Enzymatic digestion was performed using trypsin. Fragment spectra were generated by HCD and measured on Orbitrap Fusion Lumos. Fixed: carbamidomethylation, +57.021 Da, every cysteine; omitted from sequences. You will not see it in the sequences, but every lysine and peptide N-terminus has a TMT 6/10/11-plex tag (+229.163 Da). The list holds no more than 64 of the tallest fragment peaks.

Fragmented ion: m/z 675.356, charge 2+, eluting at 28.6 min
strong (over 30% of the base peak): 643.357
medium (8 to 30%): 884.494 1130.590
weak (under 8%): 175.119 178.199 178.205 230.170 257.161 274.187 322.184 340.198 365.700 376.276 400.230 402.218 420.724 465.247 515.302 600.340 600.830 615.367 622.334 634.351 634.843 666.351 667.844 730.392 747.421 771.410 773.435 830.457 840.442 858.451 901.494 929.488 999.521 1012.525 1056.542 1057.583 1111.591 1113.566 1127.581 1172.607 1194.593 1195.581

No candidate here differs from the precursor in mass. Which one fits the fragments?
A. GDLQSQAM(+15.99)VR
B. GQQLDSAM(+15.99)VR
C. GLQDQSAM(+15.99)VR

GDLQSQAM(+15.99)VR, labeled A. The b and y ion matches total 8 for A, 5 for B and 6 for C.

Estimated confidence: 99%
Fragment matches: y(1) (175.119), intact tag (230.170), y(2)-NH3 (257.161), y(2) (274.187), b(2) (402.218), b(3) (515.302), a(4) (615.367), b(4) (643.357), prec-H2O^2+ (666.351), b(5) (730.392), y(7)-CH4SO (771.410), a(6) (830.457), b(6)-H2O (840.442), b(6) (858.451), y(8)-CH4SO (884.494), a(7) (901.494), b(7) (929.488), y(9)-CH4SO (999.521), b(8)-CH4SO (1012.525), b(9)-CH4SO (1111.591)